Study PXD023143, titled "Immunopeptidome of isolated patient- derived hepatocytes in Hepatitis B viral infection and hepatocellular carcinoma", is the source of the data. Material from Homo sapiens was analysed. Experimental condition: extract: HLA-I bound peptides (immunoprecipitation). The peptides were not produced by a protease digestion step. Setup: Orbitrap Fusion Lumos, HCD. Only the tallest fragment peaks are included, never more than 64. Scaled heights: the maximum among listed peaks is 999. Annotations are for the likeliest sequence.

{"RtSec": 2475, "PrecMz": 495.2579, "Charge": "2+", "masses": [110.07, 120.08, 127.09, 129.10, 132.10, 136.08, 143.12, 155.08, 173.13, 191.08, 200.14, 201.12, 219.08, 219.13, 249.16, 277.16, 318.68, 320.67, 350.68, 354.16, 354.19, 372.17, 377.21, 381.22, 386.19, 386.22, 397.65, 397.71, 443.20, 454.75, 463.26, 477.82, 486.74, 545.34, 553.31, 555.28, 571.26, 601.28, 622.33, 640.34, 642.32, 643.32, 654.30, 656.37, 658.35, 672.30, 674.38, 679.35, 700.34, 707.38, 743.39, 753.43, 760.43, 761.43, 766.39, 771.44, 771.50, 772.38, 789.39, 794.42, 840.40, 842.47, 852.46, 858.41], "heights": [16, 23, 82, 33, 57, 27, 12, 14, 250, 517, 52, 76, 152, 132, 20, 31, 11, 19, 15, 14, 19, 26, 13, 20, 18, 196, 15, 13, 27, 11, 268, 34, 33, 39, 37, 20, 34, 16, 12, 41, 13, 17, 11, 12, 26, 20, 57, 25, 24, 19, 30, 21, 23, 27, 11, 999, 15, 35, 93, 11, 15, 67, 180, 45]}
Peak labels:
- 132.10: y1
- 155.08: b2-CH4SO
- 191.08: a2
- 201.12: y2-H2O
- 219.08: b2
- 219.13: y2
- 350.68: b6 2+
- 377.21: y7-H2O 2+
- 386.19: b7 2+
- 386.22: y7 2+
- 463.26: parent-CH4SO 2+
- 486.74: parent-NH3 2+
- 545.34: y5
- 553.31: internal-PERVA
- 601.28: b5
- 640.34: internal-PERVAS
- 656.37: y6-H2O
- 674.38: y6
- 700.34: b6
- 707.38: b7-CH4SO
- 753.43: y7-H2O
- 771.44: y7
- 794.42: b8-CH4SO
- 840.40: b8-H2O
- 842.47: y8
- 858.41: b8
Proposed sequence: M(+15.99)APERVASL
Match probability: 99%
Mods: oxidation on M1
Formula: C41H72N12O14S
Monoisotopic mass: 988.5012 Da
Error: +0.1 ppm
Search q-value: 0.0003
Organism: Homo sapiens
Residues whose order the peaks leave open: none